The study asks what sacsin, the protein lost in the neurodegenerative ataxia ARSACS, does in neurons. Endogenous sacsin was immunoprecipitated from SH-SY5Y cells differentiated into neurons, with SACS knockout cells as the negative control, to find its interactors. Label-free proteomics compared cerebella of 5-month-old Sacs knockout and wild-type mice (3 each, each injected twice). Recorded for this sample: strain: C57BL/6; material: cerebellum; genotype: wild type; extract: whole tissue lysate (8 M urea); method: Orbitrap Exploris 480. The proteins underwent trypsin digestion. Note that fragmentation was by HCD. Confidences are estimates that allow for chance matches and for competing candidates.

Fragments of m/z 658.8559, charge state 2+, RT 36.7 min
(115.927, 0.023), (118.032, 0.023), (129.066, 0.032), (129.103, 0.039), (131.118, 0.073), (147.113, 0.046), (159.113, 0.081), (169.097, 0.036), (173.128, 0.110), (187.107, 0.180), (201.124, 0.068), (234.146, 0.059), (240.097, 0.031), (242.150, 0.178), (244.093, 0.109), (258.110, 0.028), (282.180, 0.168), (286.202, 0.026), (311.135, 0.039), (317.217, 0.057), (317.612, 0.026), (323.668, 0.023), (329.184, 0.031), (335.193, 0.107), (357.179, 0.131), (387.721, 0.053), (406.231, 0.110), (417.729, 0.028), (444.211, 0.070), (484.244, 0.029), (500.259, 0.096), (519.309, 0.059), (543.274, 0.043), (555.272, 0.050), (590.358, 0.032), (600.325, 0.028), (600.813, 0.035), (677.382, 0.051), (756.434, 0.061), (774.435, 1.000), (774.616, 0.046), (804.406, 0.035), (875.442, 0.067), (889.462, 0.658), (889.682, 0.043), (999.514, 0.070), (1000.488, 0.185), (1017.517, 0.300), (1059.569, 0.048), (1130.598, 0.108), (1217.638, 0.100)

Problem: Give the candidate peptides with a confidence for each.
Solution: VSLQDPSALATSK, 0.99

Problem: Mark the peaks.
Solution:
774.435 y8
889.462 y9
1017.517 y10
1000.488 y10-NH3
187.107 b2
242.150 internal-LQ
282.180 b3-H2O
357.179 internal-LQD
173.128 internal-SL-CO
406.231 y4
244.093 internal-QD
1130.598 y11
335.193 y3
1217.638 y12
500.259 y10-H2O 2+
159.113 a2
444.211 internal-SLQD
999.514 y10-H2O
201.124 internal-SL
756.434 y8-H2O
234.146 y2
519.309 y5
387.721 y8 2+
677.382 y7
147.113 y1
543.274 b5
129.103 y1-H2O
169.097 b2-H2O
600.813 y12-NH3 2+
590.358 y6
329.184 internal-SLQ
600.325 y12-H2O 2+

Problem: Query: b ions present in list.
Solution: b2 and b5.